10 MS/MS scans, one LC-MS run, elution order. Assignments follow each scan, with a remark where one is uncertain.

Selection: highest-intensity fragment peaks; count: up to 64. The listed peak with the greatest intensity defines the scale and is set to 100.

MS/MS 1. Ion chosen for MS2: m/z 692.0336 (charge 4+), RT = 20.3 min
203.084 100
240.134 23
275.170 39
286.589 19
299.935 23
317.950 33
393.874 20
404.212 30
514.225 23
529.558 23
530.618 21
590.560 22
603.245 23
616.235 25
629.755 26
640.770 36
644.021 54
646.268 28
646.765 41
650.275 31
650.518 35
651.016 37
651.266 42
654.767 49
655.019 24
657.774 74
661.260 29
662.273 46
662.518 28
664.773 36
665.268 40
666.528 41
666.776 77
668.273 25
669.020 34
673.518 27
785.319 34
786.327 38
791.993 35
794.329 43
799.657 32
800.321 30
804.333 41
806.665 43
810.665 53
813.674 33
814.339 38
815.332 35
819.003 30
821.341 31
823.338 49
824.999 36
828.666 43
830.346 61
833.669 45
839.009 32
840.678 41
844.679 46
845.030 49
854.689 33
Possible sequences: no peptide assigned

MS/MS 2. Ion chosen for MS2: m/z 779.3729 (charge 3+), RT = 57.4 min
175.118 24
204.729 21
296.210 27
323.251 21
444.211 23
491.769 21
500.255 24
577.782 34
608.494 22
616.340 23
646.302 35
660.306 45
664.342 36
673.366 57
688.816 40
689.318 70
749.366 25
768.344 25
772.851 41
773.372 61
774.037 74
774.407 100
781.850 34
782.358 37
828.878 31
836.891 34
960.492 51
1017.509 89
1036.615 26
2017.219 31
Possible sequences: none found

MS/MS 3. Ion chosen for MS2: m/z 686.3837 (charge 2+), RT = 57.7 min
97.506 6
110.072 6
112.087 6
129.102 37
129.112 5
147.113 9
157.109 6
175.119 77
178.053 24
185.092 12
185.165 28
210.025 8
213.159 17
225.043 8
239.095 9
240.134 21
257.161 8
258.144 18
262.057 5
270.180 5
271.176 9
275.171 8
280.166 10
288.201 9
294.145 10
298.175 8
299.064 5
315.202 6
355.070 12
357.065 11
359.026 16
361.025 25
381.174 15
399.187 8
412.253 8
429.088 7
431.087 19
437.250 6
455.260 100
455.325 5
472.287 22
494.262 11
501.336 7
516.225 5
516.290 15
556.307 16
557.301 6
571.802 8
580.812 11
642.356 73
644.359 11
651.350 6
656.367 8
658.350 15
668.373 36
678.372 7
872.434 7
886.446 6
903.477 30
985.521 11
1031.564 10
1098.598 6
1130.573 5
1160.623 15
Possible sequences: no peptide assigned
Several fragments fit a peptide of similar m/z: LVEKGETDLIQK [z=2] - y1+ 147.113, b2+ 213.159, y2+ 275.171, y4+ 501.336, b8+ 872.434, y8+ 903.477, b9+ 985.521, b10+ 1098.598, y10+ 1160.623

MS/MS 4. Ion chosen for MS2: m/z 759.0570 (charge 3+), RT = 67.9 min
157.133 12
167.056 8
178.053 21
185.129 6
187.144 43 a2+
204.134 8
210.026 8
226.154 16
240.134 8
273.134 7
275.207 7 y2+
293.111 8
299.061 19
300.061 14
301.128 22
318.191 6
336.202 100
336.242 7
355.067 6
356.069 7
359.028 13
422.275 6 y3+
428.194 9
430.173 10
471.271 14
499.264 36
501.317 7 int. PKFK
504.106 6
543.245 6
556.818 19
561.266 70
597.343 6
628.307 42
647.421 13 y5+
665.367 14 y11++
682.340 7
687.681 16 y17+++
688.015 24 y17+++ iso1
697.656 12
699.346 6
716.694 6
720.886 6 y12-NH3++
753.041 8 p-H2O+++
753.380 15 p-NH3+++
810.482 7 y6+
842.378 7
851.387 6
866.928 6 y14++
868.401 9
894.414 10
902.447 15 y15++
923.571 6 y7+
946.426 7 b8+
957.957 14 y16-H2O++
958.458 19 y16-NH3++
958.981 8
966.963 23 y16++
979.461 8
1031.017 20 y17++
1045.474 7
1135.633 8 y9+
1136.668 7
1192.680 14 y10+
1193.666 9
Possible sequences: {"TLKEAC[Carbamidomethyl]DQHGPDLYPKFKK": "50%", "TLKEAC[Carbamidomethyl]DQHGPDIYPKFKK": "50%"}
These differ only by I and L, which have the same mass.

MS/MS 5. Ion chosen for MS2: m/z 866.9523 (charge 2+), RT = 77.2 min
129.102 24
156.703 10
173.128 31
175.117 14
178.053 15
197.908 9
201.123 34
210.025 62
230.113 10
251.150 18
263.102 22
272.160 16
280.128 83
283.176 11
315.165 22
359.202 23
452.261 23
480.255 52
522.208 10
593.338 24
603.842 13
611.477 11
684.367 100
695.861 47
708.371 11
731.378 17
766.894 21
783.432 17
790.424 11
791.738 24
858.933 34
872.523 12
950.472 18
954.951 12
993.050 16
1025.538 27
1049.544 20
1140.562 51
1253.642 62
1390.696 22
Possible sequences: no reliable match

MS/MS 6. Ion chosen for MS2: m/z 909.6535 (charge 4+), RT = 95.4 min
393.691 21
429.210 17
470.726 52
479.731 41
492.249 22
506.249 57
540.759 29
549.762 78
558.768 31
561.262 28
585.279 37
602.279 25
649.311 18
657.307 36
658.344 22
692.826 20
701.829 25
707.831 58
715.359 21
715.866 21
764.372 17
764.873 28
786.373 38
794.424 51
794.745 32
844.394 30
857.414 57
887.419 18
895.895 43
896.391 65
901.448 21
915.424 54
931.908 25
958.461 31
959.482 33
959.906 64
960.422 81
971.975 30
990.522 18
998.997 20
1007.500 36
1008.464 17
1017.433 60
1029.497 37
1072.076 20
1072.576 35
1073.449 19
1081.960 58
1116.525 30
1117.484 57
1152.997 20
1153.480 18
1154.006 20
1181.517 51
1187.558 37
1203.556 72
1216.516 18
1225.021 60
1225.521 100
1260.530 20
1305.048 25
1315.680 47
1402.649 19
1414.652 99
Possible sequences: unassigned

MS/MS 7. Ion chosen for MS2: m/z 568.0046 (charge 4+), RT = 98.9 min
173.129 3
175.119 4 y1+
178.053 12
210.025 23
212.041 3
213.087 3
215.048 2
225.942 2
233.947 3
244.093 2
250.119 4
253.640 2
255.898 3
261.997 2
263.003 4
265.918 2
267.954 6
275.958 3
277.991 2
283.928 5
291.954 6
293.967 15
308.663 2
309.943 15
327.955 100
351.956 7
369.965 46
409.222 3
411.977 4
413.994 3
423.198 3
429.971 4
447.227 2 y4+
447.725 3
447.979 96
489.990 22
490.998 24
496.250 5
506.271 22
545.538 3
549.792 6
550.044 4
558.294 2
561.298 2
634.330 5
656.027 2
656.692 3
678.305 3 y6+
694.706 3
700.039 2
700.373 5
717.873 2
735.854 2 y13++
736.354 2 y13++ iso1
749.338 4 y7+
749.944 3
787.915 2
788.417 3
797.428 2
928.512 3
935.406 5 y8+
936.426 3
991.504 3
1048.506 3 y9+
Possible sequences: {"[Acetyl]-YSM[Oxidation]KAC[Carbamidomethyl]DLGHIWAC[Carbamidomethyl]ANASR": "75%", "YSM[Oxidation]K[Acetyl]AC[Carbamidomethyl]DLGHIWAC[Carbamidomethyl]ANASR": "15%"}
The site of the modification is ambiguous.

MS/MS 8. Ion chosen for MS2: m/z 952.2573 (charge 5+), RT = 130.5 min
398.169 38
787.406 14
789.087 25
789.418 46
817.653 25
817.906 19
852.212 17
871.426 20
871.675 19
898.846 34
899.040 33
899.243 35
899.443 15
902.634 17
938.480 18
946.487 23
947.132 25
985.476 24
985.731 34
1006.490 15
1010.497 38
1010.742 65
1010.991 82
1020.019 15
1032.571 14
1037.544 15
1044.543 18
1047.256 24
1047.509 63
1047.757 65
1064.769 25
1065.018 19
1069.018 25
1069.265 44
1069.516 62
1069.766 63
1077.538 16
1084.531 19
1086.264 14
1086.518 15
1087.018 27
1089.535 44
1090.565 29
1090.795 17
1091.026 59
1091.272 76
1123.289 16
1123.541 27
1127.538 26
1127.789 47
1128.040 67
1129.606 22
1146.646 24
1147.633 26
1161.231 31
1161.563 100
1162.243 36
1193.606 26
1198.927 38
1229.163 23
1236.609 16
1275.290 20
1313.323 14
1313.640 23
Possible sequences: no reliable match

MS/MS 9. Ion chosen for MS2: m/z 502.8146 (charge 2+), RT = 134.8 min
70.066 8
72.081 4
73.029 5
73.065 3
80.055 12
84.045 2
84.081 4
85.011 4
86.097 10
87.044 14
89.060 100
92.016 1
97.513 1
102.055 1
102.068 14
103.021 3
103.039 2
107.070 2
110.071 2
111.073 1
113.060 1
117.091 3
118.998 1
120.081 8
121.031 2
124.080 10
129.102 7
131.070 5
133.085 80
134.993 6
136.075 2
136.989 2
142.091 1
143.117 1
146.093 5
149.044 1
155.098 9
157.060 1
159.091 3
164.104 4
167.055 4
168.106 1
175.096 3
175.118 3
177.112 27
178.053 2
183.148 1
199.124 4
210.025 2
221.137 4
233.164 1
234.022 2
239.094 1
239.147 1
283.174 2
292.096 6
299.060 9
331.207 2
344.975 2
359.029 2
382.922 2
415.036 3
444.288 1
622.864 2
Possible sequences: no reliable match

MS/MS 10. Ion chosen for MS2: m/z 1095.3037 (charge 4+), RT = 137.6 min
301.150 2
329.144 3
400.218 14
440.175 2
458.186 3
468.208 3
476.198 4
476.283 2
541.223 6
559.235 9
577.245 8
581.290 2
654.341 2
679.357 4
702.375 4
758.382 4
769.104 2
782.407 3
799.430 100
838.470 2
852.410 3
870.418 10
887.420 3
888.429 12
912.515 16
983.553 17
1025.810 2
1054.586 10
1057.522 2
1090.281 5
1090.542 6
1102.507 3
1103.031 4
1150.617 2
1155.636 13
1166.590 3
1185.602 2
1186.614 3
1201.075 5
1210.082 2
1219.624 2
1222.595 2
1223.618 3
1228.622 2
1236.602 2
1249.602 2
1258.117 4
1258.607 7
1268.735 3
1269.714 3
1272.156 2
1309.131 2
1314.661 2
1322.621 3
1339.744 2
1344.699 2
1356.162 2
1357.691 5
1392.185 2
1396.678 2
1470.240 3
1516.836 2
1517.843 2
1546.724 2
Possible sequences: no confident match

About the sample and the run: Organisms in this study: Homo sapiens and Mus musculus. Protease used: trypsin. The peptides were measured on Q Exactive.